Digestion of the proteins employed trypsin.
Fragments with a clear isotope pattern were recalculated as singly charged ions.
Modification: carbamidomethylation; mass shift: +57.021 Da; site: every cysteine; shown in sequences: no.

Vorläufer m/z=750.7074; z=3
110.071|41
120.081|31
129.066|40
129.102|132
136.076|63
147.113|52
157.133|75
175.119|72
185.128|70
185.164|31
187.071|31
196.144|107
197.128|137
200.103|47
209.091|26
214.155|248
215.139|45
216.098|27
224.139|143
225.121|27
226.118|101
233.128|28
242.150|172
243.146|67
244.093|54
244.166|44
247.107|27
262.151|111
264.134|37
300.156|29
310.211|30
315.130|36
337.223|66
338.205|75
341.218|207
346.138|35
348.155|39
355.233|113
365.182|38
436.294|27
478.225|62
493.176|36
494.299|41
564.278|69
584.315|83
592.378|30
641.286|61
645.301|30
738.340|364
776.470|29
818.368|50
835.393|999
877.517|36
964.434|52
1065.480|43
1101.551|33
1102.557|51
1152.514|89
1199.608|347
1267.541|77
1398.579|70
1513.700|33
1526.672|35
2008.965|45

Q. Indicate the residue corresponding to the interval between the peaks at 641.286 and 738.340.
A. The gap comes to 97.054. The residue that fits is proline (P), residue mass 97.053.

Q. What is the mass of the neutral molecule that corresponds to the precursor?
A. The neutral mass is 2249.100 Da, from (m/z − 1.00728) × 3.

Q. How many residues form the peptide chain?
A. 20 residues long.

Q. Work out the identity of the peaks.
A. 175.119: y1 +R; 262.151: y2 +S; 478.225: y4 +SE; 641.286: y5 +Y; 738.340: y6 +P; 835.393: y7 +P; 964.434: y8 +E; 1065.480: y9 +T; 1152.514: y10 +S; 1267.541: y11 +D; 1398.579: y12 +M; 1526.672: y13 +K; 2008.965: y18; 242.150: b2 +QL; 355.233: b3 +I; 818.368: y7-NH3; 224.139: b2-H2O; 225.121: b2-NH3; 337.223: b3-H2O; 338.205: b3-NH3; 436.294: b4-H2O; 494.299: b5-NH3; 592.378: b6-H2O; 584.315: b11-H2O(2+); 214.155: a2; 243.146: int. NK; 348.155: int. PYS; 136.076: imm. Y

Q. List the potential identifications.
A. QLIVGVNKMDSTEPPYSESR (prob. 0.99)